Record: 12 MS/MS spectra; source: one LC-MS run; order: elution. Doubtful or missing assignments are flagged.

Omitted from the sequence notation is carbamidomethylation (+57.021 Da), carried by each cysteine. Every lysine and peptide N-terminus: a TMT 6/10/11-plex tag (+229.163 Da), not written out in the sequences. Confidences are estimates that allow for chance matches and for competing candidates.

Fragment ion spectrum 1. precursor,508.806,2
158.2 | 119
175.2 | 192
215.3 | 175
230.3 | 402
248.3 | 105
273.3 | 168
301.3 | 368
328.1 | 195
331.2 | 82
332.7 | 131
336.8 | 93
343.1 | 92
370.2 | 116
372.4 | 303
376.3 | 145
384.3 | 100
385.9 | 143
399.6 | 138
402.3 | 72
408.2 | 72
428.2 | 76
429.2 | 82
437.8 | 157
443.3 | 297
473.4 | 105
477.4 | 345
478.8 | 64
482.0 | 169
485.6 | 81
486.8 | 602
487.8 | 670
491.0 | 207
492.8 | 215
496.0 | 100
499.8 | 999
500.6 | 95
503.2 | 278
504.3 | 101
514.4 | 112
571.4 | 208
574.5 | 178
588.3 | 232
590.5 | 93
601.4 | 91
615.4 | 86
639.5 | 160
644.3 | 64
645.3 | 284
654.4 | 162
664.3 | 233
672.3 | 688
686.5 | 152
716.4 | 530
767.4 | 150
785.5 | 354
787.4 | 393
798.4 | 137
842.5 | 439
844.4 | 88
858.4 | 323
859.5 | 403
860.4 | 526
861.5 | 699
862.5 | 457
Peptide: AAAAGTLGR
Assignment confidence: 99%
Not ruled out: nothing close
Backbone bonds with an ion: 8 of 8; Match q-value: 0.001; Order not shown by the fragments: none
Peaks accounted for: 158.2 = y1-NH3; 175.2 = y1; 273.3 = a1; 301.3 = b1; 372.4 = b2; 428.2 = y4-H2O; 429.2 = y4-NH3; 443.3 = b3; 499.8 = precursor-H2O++; 503.2 = y5; 504.3 = y5 13C; 514.4 = b4; 571.4 = b5; 574.5 = y6; 644.3 = a6; 645.3 = y7; 654.4 = b6-H2O; 672.3 = b6; 716.4 = y8; 767.4 = b7-H2O; 785.5 = b7; 842.5 = b8

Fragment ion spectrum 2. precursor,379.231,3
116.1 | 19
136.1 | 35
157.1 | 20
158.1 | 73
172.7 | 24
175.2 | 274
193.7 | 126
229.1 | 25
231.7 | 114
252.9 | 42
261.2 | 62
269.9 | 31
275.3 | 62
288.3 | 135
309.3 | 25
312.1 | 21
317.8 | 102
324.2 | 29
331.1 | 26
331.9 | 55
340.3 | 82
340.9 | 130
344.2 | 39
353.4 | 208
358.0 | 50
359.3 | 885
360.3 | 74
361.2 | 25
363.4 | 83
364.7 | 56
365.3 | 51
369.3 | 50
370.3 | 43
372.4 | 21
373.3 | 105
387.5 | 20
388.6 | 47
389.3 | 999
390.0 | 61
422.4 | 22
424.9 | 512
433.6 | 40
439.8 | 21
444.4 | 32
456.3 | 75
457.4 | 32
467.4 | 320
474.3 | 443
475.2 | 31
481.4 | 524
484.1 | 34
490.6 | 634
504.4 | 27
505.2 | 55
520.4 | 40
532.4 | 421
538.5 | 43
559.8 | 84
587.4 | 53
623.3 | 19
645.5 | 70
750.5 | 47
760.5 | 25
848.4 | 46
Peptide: RYLDAIR
Assignment confidence: 50%
Not ruled out: RYLDALR - 50%
The sequence fits with Ile and with Leu.
Peaks accounted for (top candidate): 136.1 = Y immonium; 175.2 = y1; 193.7 = b1++; 288.3 = y2; 359.3 = y3; 360.3 = y3 13C; 373.3 = precursor-H2O+++; 389.3 = b4++; 424.9 = b5++; 474.3 = y4; 475.2 = y4 13C; 481.4 = b6++; 532.4 = b2-NH3; 587.4 = y5; 645.5 = b3-NH3; 750.5 = y6; 848.4 = b5

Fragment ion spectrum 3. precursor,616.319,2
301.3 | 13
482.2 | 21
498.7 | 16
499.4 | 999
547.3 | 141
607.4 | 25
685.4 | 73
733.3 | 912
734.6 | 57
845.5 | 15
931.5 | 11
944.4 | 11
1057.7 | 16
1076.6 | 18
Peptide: AMDADPNLR
Assignment confidence: 99%
Not ruled out: nothing close
Backbone bonds with an ion: 5 of 8; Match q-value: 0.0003; Order not shown by the fragments: M2-D3, A4-D5, P6-N7
Peaks accounted for: 301.3 = b1; 482.2 = y4-NH3; 499.4 = y4; 547.3 = b3; 607.4 = precursor-H2O++; 685.4 = y6; 733.3 = b5; 944.4 = b7; 1057.7 = b8

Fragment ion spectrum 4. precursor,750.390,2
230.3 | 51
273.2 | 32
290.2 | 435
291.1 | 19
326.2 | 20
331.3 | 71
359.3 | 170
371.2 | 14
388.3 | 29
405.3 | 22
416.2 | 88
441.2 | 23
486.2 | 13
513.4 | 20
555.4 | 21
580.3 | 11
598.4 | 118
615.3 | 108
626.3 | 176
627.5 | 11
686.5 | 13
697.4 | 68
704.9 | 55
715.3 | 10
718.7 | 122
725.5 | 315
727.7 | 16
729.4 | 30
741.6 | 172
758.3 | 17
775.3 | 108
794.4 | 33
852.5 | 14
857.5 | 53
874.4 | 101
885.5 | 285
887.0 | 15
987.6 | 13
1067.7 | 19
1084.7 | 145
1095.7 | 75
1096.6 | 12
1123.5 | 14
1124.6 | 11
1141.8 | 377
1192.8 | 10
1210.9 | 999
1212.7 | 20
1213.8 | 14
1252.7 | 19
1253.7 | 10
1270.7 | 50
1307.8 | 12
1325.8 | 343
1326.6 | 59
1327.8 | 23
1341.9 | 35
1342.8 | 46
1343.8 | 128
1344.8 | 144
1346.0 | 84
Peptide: EGPIVCPIDDR
Assignment confidence: 99%
Not ruled out: nothing close
Backbone bonds with an ion: 9 of 10; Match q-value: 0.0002; Order not shown by the fragments: P7-I8
Peaks accounted for: 273.2 = y2-NH3; 290.2 = y2; 331.3 = a1; 359.3 = b1; 405.3 = y3; 416.2 = b2; 513.4 = b3; 598.4 = a4 or y5-NH3; 615.3 = y5; 626.3 = b4; 627.5 = b4 13C; 697.4 = a5; 725.5 = b5; 741.6 = precursor-H2O++; 775.3 = y6; 874.4 = y7; 885.5 = b6; 1084.7 = y9; 1095.7 = b8; 1096.6 = b8 13C; 1141.8 = y10; 1210.9 = b9; 1325.8 = b10; 1326.6 = b10 13C

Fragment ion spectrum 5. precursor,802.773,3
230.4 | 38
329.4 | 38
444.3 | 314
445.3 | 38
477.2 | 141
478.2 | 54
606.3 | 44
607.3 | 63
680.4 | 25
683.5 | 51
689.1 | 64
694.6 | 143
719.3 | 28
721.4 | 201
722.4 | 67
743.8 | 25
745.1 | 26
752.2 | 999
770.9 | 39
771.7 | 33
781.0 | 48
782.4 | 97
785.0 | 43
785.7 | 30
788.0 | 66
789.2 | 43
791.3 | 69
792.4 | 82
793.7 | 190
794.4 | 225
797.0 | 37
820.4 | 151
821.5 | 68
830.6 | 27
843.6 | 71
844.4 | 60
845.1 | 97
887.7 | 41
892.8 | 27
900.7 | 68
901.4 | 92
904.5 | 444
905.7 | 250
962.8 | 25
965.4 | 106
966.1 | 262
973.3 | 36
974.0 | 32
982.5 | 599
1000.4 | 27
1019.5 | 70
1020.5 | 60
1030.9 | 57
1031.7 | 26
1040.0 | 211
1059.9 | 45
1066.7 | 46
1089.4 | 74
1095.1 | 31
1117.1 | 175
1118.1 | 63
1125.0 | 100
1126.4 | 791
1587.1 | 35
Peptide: VDYNVPLKDGQIESNTR
Assignment confidence: 99%
Not ruled out: nothing close
Backbone bonds with an ion: 12 of 16; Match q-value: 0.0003; Order not shown by the fragments: P6-L7, G10-Q11, S14-T16
Peaks accounted for: 329.4 = b1; 444.3 = b2; 445.3 = b2 13C; 477.2 = y4; 478.2 = y4 13C; 606.3 = y5; 607.3 = b3; 689.1 = y10++; 694.6 = b8++; 719.3 = y6; 721.4 = b4; 722.4 = b4 13C; 752.2 = b9++; 785.0 = y12-H2O++; 792.4 = a5; 794.4 = y12++; 820.4 = b5; 821.5 = b5 13C; 843.6 = y13++; 900.7 = y14++; 901.4 = b12++; 904.5 = y8; 905.7 = y8 13C; 965.4 = b13++; 982.5 = y15++; 1019.5 = y9; 1040.0 = y16++; 1117.1 = b16++

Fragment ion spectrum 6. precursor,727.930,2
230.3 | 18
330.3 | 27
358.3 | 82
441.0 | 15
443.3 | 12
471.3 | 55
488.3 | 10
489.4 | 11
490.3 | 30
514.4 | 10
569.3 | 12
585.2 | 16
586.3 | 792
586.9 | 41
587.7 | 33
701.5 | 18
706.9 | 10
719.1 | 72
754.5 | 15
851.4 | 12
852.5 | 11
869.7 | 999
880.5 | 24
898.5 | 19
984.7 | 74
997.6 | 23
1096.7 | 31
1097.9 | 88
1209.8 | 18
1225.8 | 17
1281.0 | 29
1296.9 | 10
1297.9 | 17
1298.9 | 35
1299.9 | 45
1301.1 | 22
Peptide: QLDPAGSVVLAR
Assignment confidence: 99%
Not ruled out: nothing close
Backbone bonds with an ion: 8 of 11; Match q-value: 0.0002; Order not shown by the fragments: P4-S7
Peaks accounted for: 330.3 = a1; 358.3 = b1; 471.3 = b2; 586.3 = b3; 719.1 = precursor-H2O++; 869.7 = y9; 880.5 = b7-H2O; 898.5 = b7; 984.7 = y10; 997.6 = b8; 1096.7 = b9; 1097.9 = y11; 1209.8 = b10; 1281.0 = b11

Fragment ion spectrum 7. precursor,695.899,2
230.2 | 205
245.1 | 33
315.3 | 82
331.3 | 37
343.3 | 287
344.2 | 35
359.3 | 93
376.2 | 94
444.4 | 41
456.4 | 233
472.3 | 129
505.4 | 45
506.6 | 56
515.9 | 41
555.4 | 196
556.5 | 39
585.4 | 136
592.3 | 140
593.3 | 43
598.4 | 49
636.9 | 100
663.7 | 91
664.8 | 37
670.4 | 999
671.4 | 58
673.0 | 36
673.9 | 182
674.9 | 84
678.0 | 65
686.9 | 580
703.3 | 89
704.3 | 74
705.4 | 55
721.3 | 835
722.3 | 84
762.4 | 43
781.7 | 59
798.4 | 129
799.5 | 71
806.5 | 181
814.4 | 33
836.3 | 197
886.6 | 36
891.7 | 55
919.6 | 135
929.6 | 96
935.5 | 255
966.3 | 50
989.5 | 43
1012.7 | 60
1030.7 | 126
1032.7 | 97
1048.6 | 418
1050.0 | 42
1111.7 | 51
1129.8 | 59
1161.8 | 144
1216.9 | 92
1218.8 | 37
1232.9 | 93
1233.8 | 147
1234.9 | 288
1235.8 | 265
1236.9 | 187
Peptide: LLVDQMTVSR
Assignment confidence: 99%
Not ruled out: nothing close
Backbone bonds with an ion: 8 of 9; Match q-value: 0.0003; Order not shown by the fragments: S9-R10
Peaks accounted for: 245.1 = y2-NH3; 315.3 = a1; 343.3 = b1; 456.4 = b2; 555.4 = b3; 556.5 = b3 13C; 670.4 = b4; 671.4 = b4 13C; 686.9 = precursor-H2O++; 703.3 = y6-H2O; 721.3 = y6; 722.3 = y6 13C; 798.4 = b5; 799.5 = b5 13C; 836.3 = y7; 929.6 = b6; 935.5 = y8; 1012.7 = b7-H2O; 1030.7 = b7; 1048.6 = y9; 1111.7 = b8-H2O; 1129.8 = b8

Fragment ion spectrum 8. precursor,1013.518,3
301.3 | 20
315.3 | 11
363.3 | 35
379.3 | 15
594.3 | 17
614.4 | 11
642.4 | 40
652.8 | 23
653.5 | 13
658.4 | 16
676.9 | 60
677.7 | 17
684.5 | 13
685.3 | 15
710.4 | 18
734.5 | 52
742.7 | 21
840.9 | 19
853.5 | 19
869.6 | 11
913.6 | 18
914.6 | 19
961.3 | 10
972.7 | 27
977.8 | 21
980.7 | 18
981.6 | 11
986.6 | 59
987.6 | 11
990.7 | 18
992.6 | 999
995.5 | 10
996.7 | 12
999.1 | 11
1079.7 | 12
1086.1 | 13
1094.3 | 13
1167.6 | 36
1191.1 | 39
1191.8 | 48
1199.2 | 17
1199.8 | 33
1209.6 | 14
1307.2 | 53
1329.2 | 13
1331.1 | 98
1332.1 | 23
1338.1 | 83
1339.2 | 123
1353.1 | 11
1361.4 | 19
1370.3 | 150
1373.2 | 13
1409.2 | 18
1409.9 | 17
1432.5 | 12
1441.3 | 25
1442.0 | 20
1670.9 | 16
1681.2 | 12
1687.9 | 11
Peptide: APM[+15.9949]IPNPEYTPDDKLYLQDGMR
Assignment confidence: 85%
Not ruled out: nothing close
Backbone bonds with an ion: 5 of 21; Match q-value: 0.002; Order not shown by the fragments: A1-I4, P5-E8, Y9-D12, K14-D19, G20-R22
Peaks accounted for: 363.3 = y3; 676.9 = y9++; 734.5 = y10++; 972.7 = y14++; 1191.1 = y18++

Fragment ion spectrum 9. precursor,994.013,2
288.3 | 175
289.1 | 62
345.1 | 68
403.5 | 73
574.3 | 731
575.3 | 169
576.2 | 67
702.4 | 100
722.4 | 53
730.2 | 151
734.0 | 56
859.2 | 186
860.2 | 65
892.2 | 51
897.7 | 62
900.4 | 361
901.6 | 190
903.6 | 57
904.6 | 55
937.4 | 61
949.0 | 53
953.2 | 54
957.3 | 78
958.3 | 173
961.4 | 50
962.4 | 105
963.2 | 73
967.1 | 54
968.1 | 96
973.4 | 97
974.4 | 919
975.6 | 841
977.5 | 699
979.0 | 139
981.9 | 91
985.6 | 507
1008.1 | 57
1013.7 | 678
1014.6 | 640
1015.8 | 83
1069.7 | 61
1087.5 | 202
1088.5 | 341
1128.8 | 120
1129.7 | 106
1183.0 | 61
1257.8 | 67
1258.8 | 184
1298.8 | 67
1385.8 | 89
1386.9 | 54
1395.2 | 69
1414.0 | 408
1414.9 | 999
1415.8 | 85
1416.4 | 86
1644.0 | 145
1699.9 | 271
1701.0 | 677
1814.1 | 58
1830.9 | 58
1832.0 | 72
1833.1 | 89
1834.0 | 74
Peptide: DNDGVEDLPLSSLDLR
Assignment confidence: 99%
Not ruled out: nothing close
Backbone bonds with an ion: 8 of 15; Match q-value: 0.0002; Order not shown by the fragments: N2-D3, G4-V5, P9-L13, L15-R16
Peaks accounted for: 288.3 = y2; 345.1 = b1; 403.5 = y3; 574.3 = b3; 575.3 = b3 13C; 702.4 = a5; 730.2 = b5; 859.2 = b6; 860.2 = b6 13C; 900.4 = y8; 957.3 = b7-NH3; 974.4 = b7; 1013.7 = y9; 1087.5 = b8; 1128.8 = y10; 1129.7 = y10 13C; 1257.8 = y11; 1414.0 = y13; 1699.9 = b14

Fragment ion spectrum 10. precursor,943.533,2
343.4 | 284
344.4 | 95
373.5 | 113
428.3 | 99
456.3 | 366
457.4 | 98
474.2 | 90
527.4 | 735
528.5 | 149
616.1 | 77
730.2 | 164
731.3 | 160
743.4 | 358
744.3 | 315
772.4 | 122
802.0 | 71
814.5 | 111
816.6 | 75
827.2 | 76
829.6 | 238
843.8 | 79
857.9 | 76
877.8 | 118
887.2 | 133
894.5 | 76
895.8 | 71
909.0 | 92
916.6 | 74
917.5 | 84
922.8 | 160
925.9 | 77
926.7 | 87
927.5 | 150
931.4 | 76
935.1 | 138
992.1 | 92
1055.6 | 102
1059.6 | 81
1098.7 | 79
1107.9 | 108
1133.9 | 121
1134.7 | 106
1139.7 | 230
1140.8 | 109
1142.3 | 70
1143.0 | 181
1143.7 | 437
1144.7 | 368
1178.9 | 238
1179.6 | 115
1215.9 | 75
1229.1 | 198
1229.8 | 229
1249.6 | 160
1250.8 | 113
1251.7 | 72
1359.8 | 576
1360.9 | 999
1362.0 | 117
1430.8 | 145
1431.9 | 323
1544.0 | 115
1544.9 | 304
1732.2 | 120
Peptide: LLAPEFQDAGVEVLR
Assignment confidence: 90%
Not ruled out: nothing close
Backbone bonds with an ion: 5 of 14; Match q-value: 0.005; Order not shown by the fragments: P4-E5, F6-D8, A9-R15
Peaks accounted for: 343.4 = b1; 428.3 = a2; 456.3 = b2; 457.4 = b2 13C; 527.4 = b3; 528.5 = b3 13C; 743.4 = y7; 772.4 = y14++; 1133.9 = y10; 1134.7 = y10 13C; 1143.7 = b8; 1144.7 = b8 13C; 1359.8 = y12; 1430.8 = y13; 1544.0 = y14

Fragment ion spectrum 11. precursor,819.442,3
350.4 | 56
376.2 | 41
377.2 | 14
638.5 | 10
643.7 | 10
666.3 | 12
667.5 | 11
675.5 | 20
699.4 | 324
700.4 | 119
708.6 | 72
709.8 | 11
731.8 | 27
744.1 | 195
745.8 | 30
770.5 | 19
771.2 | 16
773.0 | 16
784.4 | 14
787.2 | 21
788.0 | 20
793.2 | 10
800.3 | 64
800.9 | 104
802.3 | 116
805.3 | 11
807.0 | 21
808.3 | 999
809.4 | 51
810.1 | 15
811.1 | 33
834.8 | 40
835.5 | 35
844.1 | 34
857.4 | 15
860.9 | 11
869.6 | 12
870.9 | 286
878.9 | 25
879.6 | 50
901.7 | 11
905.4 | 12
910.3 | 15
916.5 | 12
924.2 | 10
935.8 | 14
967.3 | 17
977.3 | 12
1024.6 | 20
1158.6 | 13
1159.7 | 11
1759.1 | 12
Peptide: MDALQQELQEALSAPPEK
Assignment confidence: 90%
Not ruled out: nothing close
Backbone bonds with an ion: 6 of 17; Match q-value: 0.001; Order not shown by the fragments: M1-E10, P15-E17
Peaks accounted for: 350.4 = y4++; 376.2 = y1; 377.2 = y1 13C; 699.4 = y4; 700.4 = y4 13C; 708.6 = b10++; 744.1 = b11++; 800.9 = b12++; 844.1 = b13++; 870.9 = b14-H2O++ or b14-NH3++; 879.6 = b14++; 1024.6 = y8-NH3

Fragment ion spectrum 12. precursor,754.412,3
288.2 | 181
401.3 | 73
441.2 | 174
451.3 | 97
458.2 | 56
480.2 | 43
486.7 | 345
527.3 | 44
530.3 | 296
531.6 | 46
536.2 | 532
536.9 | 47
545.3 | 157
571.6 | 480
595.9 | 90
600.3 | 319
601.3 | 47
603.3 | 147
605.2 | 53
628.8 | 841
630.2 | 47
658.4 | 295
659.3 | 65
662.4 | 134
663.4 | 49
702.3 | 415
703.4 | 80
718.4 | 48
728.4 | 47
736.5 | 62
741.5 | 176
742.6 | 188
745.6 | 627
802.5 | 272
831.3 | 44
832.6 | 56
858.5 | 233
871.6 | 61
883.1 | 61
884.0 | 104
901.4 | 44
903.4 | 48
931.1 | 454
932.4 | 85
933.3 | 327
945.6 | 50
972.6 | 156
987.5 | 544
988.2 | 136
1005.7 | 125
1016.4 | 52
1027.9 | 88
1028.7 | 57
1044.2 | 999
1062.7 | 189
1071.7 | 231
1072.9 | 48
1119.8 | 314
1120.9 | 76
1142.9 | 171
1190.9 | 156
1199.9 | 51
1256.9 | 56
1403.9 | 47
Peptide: DLSPVCAVAGGFLSQEIIR
Assignment confidence: 99%
Not ruled out: nothing close
Backbone bonds with an ion: 16 of 18; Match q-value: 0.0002; Order not shown by the fragments: D1-L2, P4-V5
Peaks accounted for: 288.2 = y2; 401.3 = y3; 451.3 = b6++; 458.2 = b2; 527.3 = b3-H2O; 530.3 = y4; 545.3 = b3; 571.6 = b9++; 595.9 = y11++; 600.3 = b10++; 628.8 = b11++; 658.4 = y5; 659.3 = y5 13C; 702.3 = b12++; 728.4 = y6-NH3; 741.5 = b5; 745.6 = y6; 802.5 = b14++; 858.5 = y7; 901.4 = b6; 931.1 = b16++; 972.6 = b7; 987.5 = b17++; 1005.7 = y8; 1044.2 = b18++; 1062.7 = y9; 1071.7 = b8; 1072.9 = b8 13C; 1119.8 = y10; 1120.9 = y10 13C; 1142.9 = b9; 1190.9 = y11; 1256.9 = b11; 1403.9 = b12

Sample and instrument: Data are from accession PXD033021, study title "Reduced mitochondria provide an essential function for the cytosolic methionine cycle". Taxon: Paratrimastix pyriformis. The study maps the subcellular proteome of the free-living anaerobic flagellate Paratrimastix pyriformis, which has reduced mitochondria, using LOPIT. Differential centrifugation fractions were TMT-labelled, pooled into one multiplex and split into high-pH reversed-phase fractions, to assign proteins to organelles including those of one-carbon folate metabolism. Sample conditions: material: cells; tmt channels: differential centrifugation subcellular fractions (LOPIT). Peptides were produced with trypsin as the protease. The spectra come from Orbitrap Fusion, and fragmentation was by CID. Fragment masses are of low resolution, good to about 0.5 m/z.